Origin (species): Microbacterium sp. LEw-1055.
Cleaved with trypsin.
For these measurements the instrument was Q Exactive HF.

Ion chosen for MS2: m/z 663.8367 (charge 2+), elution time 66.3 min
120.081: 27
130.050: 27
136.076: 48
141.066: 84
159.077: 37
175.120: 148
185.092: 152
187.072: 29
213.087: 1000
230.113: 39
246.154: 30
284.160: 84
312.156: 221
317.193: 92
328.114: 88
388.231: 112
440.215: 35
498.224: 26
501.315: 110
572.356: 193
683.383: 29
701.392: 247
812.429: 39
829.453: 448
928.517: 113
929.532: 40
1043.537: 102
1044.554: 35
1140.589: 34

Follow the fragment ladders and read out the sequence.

Precursor m/z 663.8367 at 2+ works out to 1325.659 Da neutral mass.

y series, C-terminal residue first, counted from water plus a proton (19.018):
y1 175.120: +156.102 = R
y2 246.154: +71.034 = A
y3 317.193: +71.039 = A
y4 388.231: +71.038 = A
y5 501.315: +113.084 = L/I
y6 572.356: +71.041 = A
y7 701.392: +129.036 = E
y8 829.453: +128.061 = Q
y9 928.517: +99.064 = V
y10 1043.537: +115.020 = D
y11 1140.589: +97.052 = P
Delta mass, final y ion to intact peptide (MH+): 186.08 = a gap (could be W, or A + D, or E + G, in either order)

Here is the b series, read from the N-terminus and starting from a proton (1.007):
b? 187.072: +186.065 = a gap (could be W, or A + D, or E + G, in either order)
b? 498.224: +311.152 = a gap, left open

These singly charged ions give only part of the sequence: <gap 186.065>PDVQEALAAAR. Each L may be isoleucine.

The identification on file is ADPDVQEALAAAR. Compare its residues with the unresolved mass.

AD accounts for the 186.065 gap (calc. 186.064).
Whole peptide: calculated 1325.658 Da, measured 1325.659.

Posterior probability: 0.99
Identified fragments: 175.120 = y1, 246.154 = y2, 317.193 = y3, 388.231 = y4, 501.315 = y5, 572.356 = y6, 701.392 = y7, 829.453 = y8, 928.517 = y9, 1043.537 = y10, 1140.589 = y11, 187.072 = b2, 498.224 = b5, 683.383 = y7-H2O, 812.429 = y8-NH3, 159.077 = a2, 185.092 = internal DP-CO, 213.087 = internal DP, 312.156 = internal PDV, 328.114 = internal DPD, 440.215 = internal PDVQ